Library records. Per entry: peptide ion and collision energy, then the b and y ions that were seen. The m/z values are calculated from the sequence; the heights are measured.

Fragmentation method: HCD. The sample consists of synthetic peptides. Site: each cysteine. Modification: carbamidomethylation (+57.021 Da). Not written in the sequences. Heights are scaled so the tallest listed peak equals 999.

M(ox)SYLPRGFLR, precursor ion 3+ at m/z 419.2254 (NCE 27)
175.119 [134] y1
235.075 [43] b2
288.203 [13] y2
324.701 [26] y5(2+)
373.227 [999] y6(2+)
398.138 [22] b3
429.769 [677] y7(2+)
435.271 [26] y3
492.293 [46] y4
511.301 [553] y8(2+)
554.817 [415] y9(2+)

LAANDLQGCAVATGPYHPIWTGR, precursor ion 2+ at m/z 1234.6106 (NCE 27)
175.119 [86] y1
185.128 [24] b2
232.140 [104] y2
256.166 [13] b3
333.188 [157] y3
370.208 [15] b4
485.235 [104] b5
519.267 [248] y4
598.320 [52] b6
632.352 [39] y5
726.378 [88] b7
729.404 [999] y6
783.400 [28] b8
866.463 [183] y7
871.925 [35] y16(2+)
935.954 [62] y17(2+)
943.430 [55] b9
992.497 [238] y18(2+)
1014.467 [88] b10
1029.526 [32] y8
1050.010 [34] y19(2+)
1107.031 [62] y20(2+)
1113.536 [116] b11
1126.579 [169] y9
1142.550 [105] y21(2+)
1178.069 [35] y22(2+)
1183.601 [332] y10
1184.573 [252] b12
1284.648 [226] y11
1285.620 [192] b13
1342.642 [22] b14
1355.686 [389] y12
1454.754 [111] y13
1525.791 [93] y14
1602.758 [14] b16
1685.822 [44] y15
1739.817 [217] b17
1742.843 [170] y16
1870.902 [56] y17
1949.954 [53] b19

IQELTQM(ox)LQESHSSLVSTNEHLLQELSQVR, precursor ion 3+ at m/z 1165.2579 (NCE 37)
175.119 [415] y1
242.150 [999] b2
274.187 [196] y2
371.193 [943] b3
402.246 [109] y3
484.277 [112] b4
489.278 [248] y4
602.362 [323] y5
611.849 [126] y10(2+)
713.383 [129] b6
731.405 [336] y6
859.463 [450] y7
972.547 [904] y8
1085.631 [554] y9
1089.069 [110] y19(2+)
1222.690 [312] y10
1351.733 [176] y11
1465.776 [143] y12
1566.823 [127] y13
1653.855 [294] y14

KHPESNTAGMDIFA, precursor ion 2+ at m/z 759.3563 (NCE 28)
237.123 [639] y2
266.161 [164] b2
433.212 [50] b8(2+)
584.756 [999] b11(2+)
641.298 [492] b12(2+)
714.832 [202] b13(2+)
794.379 [43] b7
865.416 [131] b8
922.438 [71] b9
1053.478 [100] b10
1168.505 [377] b11
1281.589 [201] b12

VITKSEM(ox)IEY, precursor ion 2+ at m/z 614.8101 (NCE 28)
182.081 [748] y1
213.160 [657] b2
311.124 [158] y2
314.207 [80] b3
403.210 [440] b7(2+)
424.208 [34] y3
442.302 [30] b4
459.752 [112] b8(2+)
524.273 [71] b9(2+)
529.334 [32] b5
571.243 [25] y4
658.377 [112] b6
805.412 [962] b7
915.413 [92] y7
918.496 [676] b8
1016.461 [999] y8
1047.539 [456] b9
1129.545 [88] y9

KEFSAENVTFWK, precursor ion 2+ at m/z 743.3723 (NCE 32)
147.113 [405] y1
258.145 [242] b2
333.192 [908] y2
403.688 [15] b7(2+)
405.213 [263] b3
453.222 [13] b8(2+)
462.235 [27] y7(2+)
480.261 [433] y3
492.245 [57] b4
503.746 [64] b9(2+)
563.282 [121] b5
581.308 [577] y4
670.320 [27] b11(2+)
680.377 [126] y5
692.325 [132] b6
794.420 [261] y6
806.368 [139] b7
905.436 [250] b8
923.462 [299] y7
994.499 [363] y8
1006.484 [229] b9
1081.531 [582] y9
1153.552 [391] b10
1228.600 [999] y10
1339.632 [139] b11
1357.642 [513] y11

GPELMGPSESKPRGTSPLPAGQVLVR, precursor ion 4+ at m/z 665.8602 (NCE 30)
155.081 [134] b2
175.119 [109] y1
274.187 [45] y2
284.124 [279] b3
387.271 [161] y3
397.208 [125] b4
420.259 [933] y8(2+)
486.340 [157] y4
528.249 [113] b5
537.931 [11] b16(3+)
570.282 [14] b17(3+)
585.270 [58] b6
614.398 [118] y5
671.420 [578] y6
711.731 [74] y21(3+)
742.457 [410] y7
755.411 [65] y22(3+)
793.106 [16] y23(3+)
796.418 [14] b24(3+)
806.393 [428] b16(2+)
839.510 [999] y8
854.920 [40] b17(2+)
911.462 [594] b18(2+)
995.507 [33] b20(2+)
1024.017 [17] b21(2+)
1088.047 [31] b22(2+)

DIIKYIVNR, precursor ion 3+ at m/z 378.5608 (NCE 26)
175.119 [62] y1
194.619 [32] y3(2+)
229.118 [139] b2
251.161 [12] y4(2+)
289.162 [289] y2
332.692 [7] y5(2+)
342.202 [51] b3
388.230 [598] y3
396.740 [329] y6(2+)
453.282 [403] y7(2+)
470.297 [37] b4
501.314 [237] y4
509.824 [19] y8(2+)
633.361 [162] b5
664.378 [999] y5
746.445 [61] b6
792.473 [68] y6

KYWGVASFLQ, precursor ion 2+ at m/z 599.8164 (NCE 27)
147.076 [999] y1
260.160 [343] y2
292.166 [30] b2
396.706 [15] b7(2+)
407.229 [34] y3
478.245 [39] b3
494.261 [26] y4
526.782 [6] b9(2+)
535.266 [14] b4
565.298 [78] y5
634.335 [203] b5
705.372 [98] b6
721.388 [20] y7
792.404 [81] b7
907.467 [23] y8
939.472 [347] b8
1052.556 [470] b9